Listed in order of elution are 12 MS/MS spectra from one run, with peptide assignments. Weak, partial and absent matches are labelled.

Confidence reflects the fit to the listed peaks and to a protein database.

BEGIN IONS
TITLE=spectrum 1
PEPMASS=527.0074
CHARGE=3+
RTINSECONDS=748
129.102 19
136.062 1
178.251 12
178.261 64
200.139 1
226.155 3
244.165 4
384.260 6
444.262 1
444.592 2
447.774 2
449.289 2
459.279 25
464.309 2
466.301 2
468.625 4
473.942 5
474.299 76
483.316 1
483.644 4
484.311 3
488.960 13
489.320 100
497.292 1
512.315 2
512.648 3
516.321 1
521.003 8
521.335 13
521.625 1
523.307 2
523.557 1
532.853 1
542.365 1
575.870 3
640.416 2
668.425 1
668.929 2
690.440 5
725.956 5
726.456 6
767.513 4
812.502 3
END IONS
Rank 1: KATKSPAKPKAVKPK (confidence 0.90)
Bonds covered: 6 of 14
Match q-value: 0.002
Matched peaks: 129.102: y1-H2O | 200.139: b2 | 226.155: y2-H2O | 244.165: y2 | 384.260: y7++ | 484.311: y14+++ | 521.003: precursor-H2O+++ | 521.335: precursor-NH3+++ | 542.365: y5 | 575.870: y11++ | 668.425: b13++ | 690.440: y13++ | 725.956: y14++ | 726.456: y14++ iso1 | 767.513: y7 | 812.502: b8

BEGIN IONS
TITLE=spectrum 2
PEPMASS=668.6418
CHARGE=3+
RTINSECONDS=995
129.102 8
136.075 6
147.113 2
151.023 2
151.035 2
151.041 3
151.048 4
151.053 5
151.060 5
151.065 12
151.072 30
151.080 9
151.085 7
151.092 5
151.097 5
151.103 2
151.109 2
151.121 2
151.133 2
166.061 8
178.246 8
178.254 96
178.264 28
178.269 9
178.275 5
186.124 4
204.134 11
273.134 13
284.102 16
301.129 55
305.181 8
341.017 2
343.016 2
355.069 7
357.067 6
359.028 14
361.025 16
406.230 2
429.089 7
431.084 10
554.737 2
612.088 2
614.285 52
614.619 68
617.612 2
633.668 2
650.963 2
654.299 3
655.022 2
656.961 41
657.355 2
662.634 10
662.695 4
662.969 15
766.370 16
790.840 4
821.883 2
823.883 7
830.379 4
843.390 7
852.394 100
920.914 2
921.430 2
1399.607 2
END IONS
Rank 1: YHGDGQSYRGTSSTTTTGK (confidence 0.90)
Bonds covered: 8 of 18
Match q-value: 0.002
Matched peaks: 129.102: y1-H2O | 136.075: Y immonium | 147.113: y1 | 186.124: y2-H2O | 204.134: y2 | 273.134: a2 | 301.129: b2 | 305.181: y3 | 406.230: y4 | 614.285: y18+++ | 614.619: y18+++ iso1 | 662.634: precursor-H2O+++ | 662.969: precursor-NH3+++ | 766.370: y15++ | 790.840: b15-H2O++ | 823.883: y16++ | 843.390: y17-H2O++ | 852.394: y17++

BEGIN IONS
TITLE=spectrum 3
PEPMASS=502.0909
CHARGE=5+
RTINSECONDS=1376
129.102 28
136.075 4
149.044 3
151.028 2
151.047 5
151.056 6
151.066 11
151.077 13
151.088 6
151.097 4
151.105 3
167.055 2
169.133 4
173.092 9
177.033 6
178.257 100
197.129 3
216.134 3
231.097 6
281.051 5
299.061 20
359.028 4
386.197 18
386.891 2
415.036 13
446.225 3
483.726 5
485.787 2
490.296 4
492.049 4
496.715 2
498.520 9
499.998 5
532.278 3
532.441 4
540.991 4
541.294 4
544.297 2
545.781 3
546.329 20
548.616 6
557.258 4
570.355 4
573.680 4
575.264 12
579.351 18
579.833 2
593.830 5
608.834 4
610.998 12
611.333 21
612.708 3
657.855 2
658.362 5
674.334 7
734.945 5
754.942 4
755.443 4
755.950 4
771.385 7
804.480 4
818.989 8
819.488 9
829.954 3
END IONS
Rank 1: KPGDKKKEKKSLTPAVPVESKPD (confidence 0.90)
Bonds covered: 7 of 22
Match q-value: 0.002
Matched peaks: 231.097: y2 | 386.197: y7++ | 446.225: y4 | 490.296: b13+++ | 541.294: internal PVESK | 546.329: b15+++ | 557.258: y5-H2O | 575.264: y5 | 579.351: b16+++ | 674.334: y6 | 734.945: b13++ | 771.385: y7 | 818.989: b15++ | 819.488: b15++ iso1

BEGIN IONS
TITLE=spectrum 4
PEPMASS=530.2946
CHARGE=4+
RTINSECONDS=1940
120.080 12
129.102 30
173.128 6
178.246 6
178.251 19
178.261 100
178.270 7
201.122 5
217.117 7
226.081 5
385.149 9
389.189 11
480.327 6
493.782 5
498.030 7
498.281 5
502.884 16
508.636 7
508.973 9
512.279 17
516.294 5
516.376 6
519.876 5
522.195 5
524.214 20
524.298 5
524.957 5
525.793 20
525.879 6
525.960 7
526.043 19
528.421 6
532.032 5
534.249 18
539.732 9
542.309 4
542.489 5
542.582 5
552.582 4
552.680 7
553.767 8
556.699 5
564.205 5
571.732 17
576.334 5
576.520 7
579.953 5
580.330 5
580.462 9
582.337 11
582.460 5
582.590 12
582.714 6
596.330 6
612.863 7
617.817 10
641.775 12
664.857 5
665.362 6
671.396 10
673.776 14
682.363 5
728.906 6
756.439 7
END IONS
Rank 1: LRPLFEKKSLEDKTERE (confidence 0.90)
Bonds covered: 7 of 16
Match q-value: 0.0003
Matched peaks: 120.080: F immonium | 389.189: y6++ | 480.327: b4 | 525.793: precursor-H2O++++ | 526.043: precursor-H2O++++ iso1 | 534.249: y4 | 553.767: y9++ | 617.817: y10++ | 671.396: b11++ | 728.906: b12++ | 756.439: b6

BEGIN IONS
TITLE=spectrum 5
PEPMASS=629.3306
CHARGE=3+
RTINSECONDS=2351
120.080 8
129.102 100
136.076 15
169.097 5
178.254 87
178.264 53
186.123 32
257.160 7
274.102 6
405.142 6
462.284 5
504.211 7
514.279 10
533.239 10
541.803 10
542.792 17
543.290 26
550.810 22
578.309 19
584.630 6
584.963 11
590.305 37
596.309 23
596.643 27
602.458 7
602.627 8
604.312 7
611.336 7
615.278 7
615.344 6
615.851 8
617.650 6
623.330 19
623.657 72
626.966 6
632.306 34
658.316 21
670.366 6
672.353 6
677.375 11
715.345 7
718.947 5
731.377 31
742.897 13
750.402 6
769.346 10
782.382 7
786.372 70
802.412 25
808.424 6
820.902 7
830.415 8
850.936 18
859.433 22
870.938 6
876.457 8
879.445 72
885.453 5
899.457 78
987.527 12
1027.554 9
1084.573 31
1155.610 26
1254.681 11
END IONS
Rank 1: KGSEMVVAGKLQDRGPDV (confidence 0.99)
Bonds covered: 13 of 17
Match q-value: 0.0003
Matched peaks: 169.097: b2-NH3 | 186.123: b2 | 257.160: internal AGK | 274.102: internal GSE | 405.142: internal GSEM | 514.279: y9++ | 533.239: b5 | 541.803: b11-H2O++ | 542.792: y10++ | 543.290: y5 | 550.810: b11++ | 578.309: y11++ | 604.312: a6 | 615.278: b6-NH3 | 623.330: precursor-H2O+++ | 623.657: precursor-NH3+++ | 632.306: b6 | 658.316: y6 | 672.353: b13++ | 677.375: y13++ | 731.377: b7 | 742.897: y14++ | 750.402: b14++ | 769.346: y7-NH3 | 786.372: y7 | 802.412: b8 | 850.936: y16++ | 859.433: b9 | 870.938: y17-NH3++ | 879.445: y17++ | 899.457: y8 | 987.527: b10 | 1027.554: y9 | 1084.573: y10 | 1155.610: y11 | 1254.681: y12

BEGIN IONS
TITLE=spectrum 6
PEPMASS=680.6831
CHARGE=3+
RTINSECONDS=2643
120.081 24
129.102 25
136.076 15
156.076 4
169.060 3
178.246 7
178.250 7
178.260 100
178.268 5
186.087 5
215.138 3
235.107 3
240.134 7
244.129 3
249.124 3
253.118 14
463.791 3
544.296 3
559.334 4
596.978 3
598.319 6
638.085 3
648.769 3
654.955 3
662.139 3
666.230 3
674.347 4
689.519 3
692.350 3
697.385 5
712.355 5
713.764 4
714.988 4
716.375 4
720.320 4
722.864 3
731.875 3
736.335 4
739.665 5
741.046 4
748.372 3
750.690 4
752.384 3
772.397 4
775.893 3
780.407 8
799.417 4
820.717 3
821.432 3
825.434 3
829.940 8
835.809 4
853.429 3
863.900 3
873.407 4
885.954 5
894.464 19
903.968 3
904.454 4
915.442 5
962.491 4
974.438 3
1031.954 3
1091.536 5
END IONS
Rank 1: [Gln->pyro-Glu]-QKASSIVYKKEGEQVEFS (confidence 0.90)
Bonds covered: 7 of 17
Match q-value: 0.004
Matched peaks: 120.081: F immonium | 136.076: Y immonium | 235.107: y2-H2O | 240.134: b2 | 253.118: y2 | 598.319: b6 | 697.385: b7 | 716.375: b13++ | 720.320: y6-H2O | 780.407: b14++ | 821.432: b15-NH3++ | 829.940: b15++ | 885.954: b16-NH3++ | 894.464: b16++

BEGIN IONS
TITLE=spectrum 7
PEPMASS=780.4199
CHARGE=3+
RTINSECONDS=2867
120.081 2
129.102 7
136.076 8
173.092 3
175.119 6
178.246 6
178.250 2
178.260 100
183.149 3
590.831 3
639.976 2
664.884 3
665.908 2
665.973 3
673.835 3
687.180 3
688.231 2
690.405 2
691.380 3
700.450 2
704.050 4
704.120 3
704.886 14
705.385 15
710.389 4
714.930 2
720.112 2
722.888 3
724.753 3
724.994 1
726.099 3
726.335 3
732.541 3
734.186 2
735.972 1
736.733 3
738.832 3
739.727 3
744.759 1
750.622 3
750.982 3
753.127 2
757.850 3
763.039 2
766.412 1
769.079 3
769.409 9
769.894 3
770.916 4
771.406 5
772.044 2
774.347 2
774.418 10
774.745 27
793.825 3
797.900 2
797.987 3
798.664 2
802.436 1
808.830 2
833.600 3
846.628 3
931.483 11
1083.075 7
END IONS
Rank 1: NPSQAKLRRELDESLQVAER (confidence 0.60)
Matched peaks: 175.119: y1 | 590.831: b10++ | 704.886: b12++ | 705.385: b12++ iso1 | 769.409: b13++ | 774.418: precursor-H2O+++ | 774.745: precursor-NH3+++ | 802.436: y7 | 931.483: y8 | 1083.075: b19++

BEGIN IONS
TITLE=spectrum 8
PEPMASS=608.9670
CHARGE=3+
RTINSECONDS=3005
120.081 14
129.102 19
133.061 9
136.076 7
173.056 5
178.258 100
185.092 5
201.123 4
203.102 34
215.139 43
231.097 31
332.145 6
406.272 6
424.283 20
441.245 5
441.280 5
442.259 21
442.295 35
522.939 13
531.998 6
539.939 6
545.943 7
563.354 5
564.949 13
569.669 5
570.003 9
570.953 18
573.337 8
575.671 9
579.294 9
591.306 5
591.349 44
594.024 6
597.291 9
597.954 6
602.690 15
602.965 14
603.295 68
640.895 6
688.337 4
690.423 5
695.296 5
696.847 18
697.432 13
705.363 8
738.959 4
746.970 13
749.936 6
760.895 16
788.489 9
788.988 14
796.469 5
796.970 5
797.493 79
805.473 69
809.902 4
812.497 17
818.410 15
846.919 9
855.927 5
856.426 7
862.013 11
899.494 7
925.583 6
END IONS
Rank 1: EEIREAFRVFDKDGN (confidence 0.90)
Bonds covered: 6 of 14
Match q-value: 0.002
Matched peaks: 120.081: F immonium | 133.061: y1 | 173.056: y2-NH3 | 231.097: a2 | 522.939: y13+++ | 602.965: precursor-H2O+++ | 603.295: precursor-NH3+++ | 688.337: b11-NH3++ | 695.296: y6 | 696.847: b11++ | 760.895: b12++ | 809.902: b13-NH3++ | 818.410: b13++ | 846.919: b14++
Probably co-isolated: TETVLRQAIAERIKPV, 3+, precursor 608.70. Ions: 215.139: y2 | 332.145: b3 | 812.497: y7 | 899.494: b8 | 925.583: y8

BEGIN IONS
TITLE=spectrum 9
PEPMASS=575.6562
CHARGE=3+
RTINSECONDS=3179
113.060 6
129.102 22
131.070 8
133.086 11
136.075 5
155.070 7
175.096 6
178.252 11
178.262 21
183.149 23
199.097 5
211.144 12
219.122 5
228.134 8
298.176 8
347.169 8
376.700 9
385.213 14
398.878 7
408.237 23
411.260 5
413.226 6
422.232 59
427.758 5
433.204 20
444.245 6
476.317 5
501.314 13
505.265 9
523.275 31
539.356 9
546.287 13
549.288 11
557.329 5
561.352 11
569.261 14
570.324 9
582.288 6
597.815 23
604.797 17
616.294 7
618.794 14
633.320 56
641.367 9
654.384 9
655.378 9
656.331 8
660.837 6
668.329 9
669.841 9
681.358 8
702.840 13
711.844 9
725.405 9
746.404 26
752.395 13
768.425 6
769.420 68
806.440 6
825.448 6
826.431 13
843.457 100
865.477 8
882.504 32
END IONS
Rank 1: INDKVAQLPLSLKDNG (confidence 0.99)
Bonds covered: 10 of 15
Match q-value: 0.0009
Matched peaks: 183.149: internal LP-CO | 211.144: internal LP | 228.134: b2 | 298.176: internal PLS | 376.700: b7-NH3++ | 385.213: b7++ | 411.260: internal LPLS | 413.226: y8-H2O++ | 422.232: y8++ | 433.204: y4 | 444.245: internal SLKD | 539.356: internal PLSLK | 546.287: y5 | 570.324: b5 | 616.294: y6-NH3 | 633.320: y6 | 641.367: b6 | 654.384: internal PLSLKD | 746.404: y7 | 752.395: b7-NH3 | 769.420: b7 | 806.440: y15++ | 825.448: y8-H2O | 826.431: y8-NH3 | 843.457: y8 | 865.477: b8-NH3 | 882.504: b8

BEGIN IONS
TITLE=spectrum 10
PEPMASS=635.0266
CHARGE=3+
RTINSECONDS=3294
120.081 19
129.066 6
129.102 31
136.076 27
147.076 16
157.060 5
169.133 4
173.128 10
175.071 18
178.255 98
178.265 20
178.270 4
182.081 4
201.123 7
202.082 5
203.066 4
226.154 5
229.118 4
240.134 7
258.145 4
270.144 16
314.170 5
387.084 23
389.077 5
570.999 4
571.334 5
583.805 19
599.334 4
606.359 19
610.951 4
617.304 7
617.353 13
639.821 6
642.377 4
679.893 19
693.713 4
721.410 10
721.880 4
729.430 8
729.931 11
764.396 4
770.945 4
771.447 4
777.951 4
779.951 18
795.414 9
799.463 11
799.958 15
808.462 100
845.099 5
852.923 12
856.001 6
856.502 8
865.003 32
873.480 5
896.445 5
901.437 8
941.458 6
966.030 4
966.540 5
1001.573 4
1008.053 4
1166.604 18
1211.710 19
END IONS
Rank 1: SSLGTVFPLKKARDLDVG (confidence 0.90)
Bonds covered: 8 of 17
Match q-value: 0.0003
Matched peaks: 120.081: F immonium | 147.076: a2 | 157.060: b2-H2O | 173.128: internal SL-CO | 175.071: b2 | 201.123: internal SL | 229.118: internal DL | 240.134: internal SLG-H2O | 258.145: internal SLG | 270.144: b3-H2O | 571.334: b11-NH3++ | 606.359: y11++ | 679.893: y12++ | 729.430: y13++ | 729.931: y13++ iso1 | 770.945: y14-H2O++ | 771.447: y14-H2O++ iso1 | 779.951: y14++ | 799.463: y15-H2O++ | 799.958: y15-H2O++ iso1 | 808.462: y15++ | 856.001: y16-H2O++ | 856.502: y16-H2O++ iso1 | 865.003: y16++ | 873.480: y8 | 1001.573: y9 | 1211.710: y11

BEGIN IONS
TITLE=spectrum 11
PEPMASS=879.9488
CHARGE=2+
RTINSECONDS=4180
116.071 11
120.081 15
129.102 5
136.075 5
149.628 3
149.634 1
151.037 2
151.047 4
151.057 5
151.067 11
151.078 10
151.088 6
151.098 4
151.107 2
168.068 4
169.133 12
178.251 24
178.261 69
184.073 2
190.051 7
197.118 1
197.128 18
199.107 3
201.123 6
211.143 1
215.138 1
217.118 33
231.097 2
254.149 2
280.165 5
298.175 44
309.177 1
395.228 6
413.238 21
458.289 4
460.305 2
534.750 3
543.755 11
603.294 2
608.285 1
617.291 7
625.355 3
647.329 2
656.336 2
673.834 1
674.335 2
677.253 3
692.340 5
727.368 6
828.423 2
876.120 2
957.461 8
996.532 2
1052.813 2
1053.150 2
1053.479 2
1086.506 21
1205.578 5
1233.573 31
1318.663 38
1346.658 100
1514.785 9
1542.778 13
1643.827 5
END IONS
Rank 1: GERAELATEEFLPVTP (confidence 0.99)
Bonds covered: 9 of 15
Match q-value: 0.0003
Matched peaks: 116.071: y1 | 120.081: F immonium | 169.133: internal PV-CO | 197.128: internal PV | 199.107: y2-H2O | 201.123: internal VT | 211.143: internal LP | 217.118: y2 | 231.097: internal TE | 298.175: y3-H2O | 395.228: y4-H2O | 413.238: y4 | 534.750: b10-H2O++ | 543.755: b10++ | 608.285: b11-H2O++ | 617.291: b11++ | 656.336: b6 | 673.834: b12++ | 674.335: b12++ iso1 | 727.368: b7 | 828.423: b8 | 957.461: b9 | 1086.506: b10 | 1205.578: a11 | 1233.573: b11 | 1318.663: a12 | 1346.658: b12 | 1514.785: a14 | 1542.778: b14 | 1643.827: b15

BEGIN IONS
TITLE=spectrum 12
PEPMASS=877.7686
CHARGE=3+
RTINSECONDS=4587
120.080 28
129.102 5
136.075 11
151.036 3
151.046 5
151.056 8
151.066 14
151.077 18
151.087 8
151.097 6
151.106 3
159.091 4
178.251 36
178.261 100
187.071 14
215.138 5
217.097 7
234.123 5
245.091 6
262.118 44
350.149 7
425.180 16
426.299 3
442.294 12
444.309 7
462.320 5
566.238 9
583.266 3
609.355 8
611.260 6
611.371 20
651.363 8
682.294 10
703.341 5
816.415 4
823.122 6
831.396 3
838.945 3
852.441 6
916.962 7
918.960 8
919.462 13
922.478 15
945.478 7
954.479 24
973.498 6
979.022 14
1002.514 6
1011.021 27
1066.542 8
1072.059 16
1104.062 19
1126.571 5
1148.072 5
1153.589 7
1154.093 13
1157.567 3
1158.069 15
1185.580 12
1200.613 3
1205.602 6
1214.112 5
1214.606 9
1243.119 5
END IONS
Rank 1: FNYWIASSRSVDLQTRIM[Oxidation]ELEG (confidence 0.90)
Bonds covered: 8 of 21
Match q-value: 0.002
Matched peaks: 120.080: F immonium | 136.075: Y immonium | 159.091: W immonium | 187.071: y2-H2O | 234.123: a2 | 245.091: b2-NH3 | 262.118: b2 | 425.180: b3 | 583.266: a4 | 611.260: b4 | 918.960: y16++ | 919.462: y16++ iso1 | 922.478: y17-CH4SO++ | 945.478: y17-H2O++ | 954.479: y17++ | 979.022: y18-CH4SO++ | 1002.514: y18-NH3++ | 1011.021: y18++ | 1072.059: y19-CH4SO++ | 1104.062: y19++ | 1153.589: y20-CH4SO++ | 1154.093: y20-CH4SO++ iso1 | 1157.567: b19++ | 1185.580: y20++ | 1205.602: y10 | 1214.112: b20++ | 1214.606: b20++ iso1

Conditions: Sampled organism(s): Homo sapiens. Experimental condition: material: brain tumor tissue; clinical group: medulloblastoma; extract: HLA class II immunoprecipitation (Tü39 and L243). No protease was added before measurement. Mass spectrometer: Orbitrap Fusion Lumos. Fragmentation method: HCD.